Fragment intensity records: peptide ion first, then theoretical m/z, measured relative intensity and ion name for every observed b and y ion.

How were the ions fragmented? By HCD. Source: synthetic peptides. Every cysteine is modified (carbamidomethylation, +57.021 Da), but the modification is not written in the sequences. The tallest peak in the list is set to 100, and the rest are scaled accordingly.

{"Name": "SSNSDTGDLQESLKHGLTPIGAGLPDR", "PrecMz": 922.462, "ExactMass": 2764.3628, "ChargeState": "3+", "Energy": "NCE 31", "ions": [[175.071, 14, "b2"], [175.119, 26, "y1"], [289.114, 11, "b3"], [376.146, 15, "b4"], [387.199, 15, "y3"], [448.253, 16, "y9^2"], [491.173, 14, "b5"], [498.777, 5, "y10^2"], [500.283, 2, "y4"], [557.304, 10, "y5"], [592.221, 9, "b6"], [628.341, 6, "y6"], [649.242, 2, "b7"], [652.359, 24, "y13^2"], [685.363, 34, "y7"], [716.407, 11, "y14^2"], [764.269, 6, "b8"], [772.949, 5, "y15^2"], [798.447, 11, "y8"], [816.465, 17, "y16^2"], [828.877, 3, "b16^2"], [877.353, 2, "b9"], [880.986, 17, "y17^2"], [885.419, 6, "b17^2"], [895.500, 100, "y9"], [945.016, 20, "y18^2"], [996.547, 37, "y10"], [1001.558, 31, "y19^2"], [1059.071, 12, "y20^2"], [1087.582, 54, "y21^2"], [1109.631, 9, "y11"], [1138.106, 42, "y22^2"], [1166.653, 43, "y12"], [1195.619, 33, "y23^2"], [1239.135, 29, "y24^2"], [1296.157, 8, "y25^2"], [1303.712, 28, "y13"], [1431.807, 4, "y14"]]}

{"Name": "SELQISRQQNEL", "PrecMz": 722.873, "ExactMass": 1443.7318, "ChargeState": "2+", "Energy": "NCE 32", "ions": [[132.102, 4, "y1"], [217.082, 100, "b2"], [261.145, 2, "y2"], [330.166, 37, "b3"], [375.187, 5, "y3"], [458.225, 30, "b4"], [471.754, 1, "b8^2"], [503.246, 2, "y4"], [535.783, 2, "b9^2"], [558.294, 1, "y9^2"], [571.309, 8, "b5"], [592.805, 4, "b10^2"], [631.305, 2, "y5"], [657.326, 6, "b11^2"], [658.341, 2, "b6"], [787.406, 18, "y6"], [814.442, 18, "b7"], [874.438, 99, "y7"], [942.500, 15, "b8"], [987.522, 81, "y8"], [1070.559, 24, "b9"], [1115.580, 39, "y9"], [1184.602, 14, "b10"], [1228.664, 15, "y10"], [1313.644, 3, "b11"]]}

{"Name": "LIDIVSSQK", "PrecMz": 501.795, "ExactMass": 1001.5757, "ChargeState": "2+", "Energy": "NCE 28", "ions": [[147.113, 1, "y1"], [227.175, 32, "b2"], [275.171, 2, "y2"], [331.198, 1, "y6^2"], [342.202, 21, "b3"], [362.203, 5, "y3"], [388.711, 1, "y7^2"], [445.253, 2, "y8^2"], [449.235, 16, "y4"], [455.286, 3, "b4"], [548.304, 21, "y5"], [554.355, 1, "b5"], [641.387, 1, "b6"], [661.388, 12, "y6"], [776.415, 100, "y7"], [889.499, 8, "y8"]]}

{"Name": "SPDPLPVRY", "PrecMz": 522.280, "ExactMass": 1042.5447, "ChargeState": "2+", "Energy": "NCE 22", "ions": [[182.081, 2, "y1"], [185.092, 26, "b2"], [267.655, 1, "y4^2"], [300.119, 100, "b3"], [324.197, 3, "y5^2"], [338.182, 4, "y2"], [372.724, 27, "y6^2"], [397.172, 4, "b4"], [430.237, 45, "y7^2"], [431.743, 10, "b8^2"], [437.251, 1, "y3"], [478.764, 42, "y8^2"], [510.256, 24, "b5"], [534.303, 69, "y4"], [607.309, 1, "b6"], [647.388, 9, "y5"], [706.377, 2, "b7"], [744.440, 93, "y6"], [859.467, 27, "y7"], [862.478, 1, "b8"], [956.520, 1, "y8"]]}

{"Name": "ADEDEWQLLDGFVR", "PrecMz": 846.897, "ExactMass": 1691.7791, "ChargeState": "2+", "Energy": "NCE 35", "ions": [[175.119, 22, "y1"], [187.071, 24, "b2"], [274.187, 9, "y2"], [316.114, 10, "b3"], [421.256, 4, "y3"], [431.141, 18, "b4"], [478.277, 100, "y4"], [560.183, 13, "b5"], [593.304, 46, "y5"], [706.388, 60, "y6"], [746.263, 7, "b6"], [819.472, 71, "y7"], [874.321, 4, "b7"], [947.531, 60, "y8"], [987.405, 3, "b8"], [1133.610, 55, "y9"], [1262.653, 12, "y10"], [1377.680, 11, "y11"], [1506.722, 1, "y12"]]}

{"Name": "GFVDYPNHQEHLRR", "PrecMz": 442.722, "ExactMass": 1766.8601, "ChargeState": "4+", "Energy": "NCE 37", "ions": [[175.119, 89, "y1"], [205.097, 27, "b2"], [222.656, 3, "y3^2"], [291.185, 6, "y4^2"], [325.846, 5, "y7^3"], [331.220, 2, "y2"], [396.211, 23, "y9^3"], [419.736, 14, "y6^2"], [444.304, 3, "y3"], [450.566, 3, "y10^3"], [488.265, 38, "y7^2"], [545.287, 43, "y8^2"], [581.363, 10, "y4"], [593.813, 100, "y9^2"], [675.345, 34, "y10^2"], [732.858, 13, "y11^2"], [838.464, 3, "y6"]]}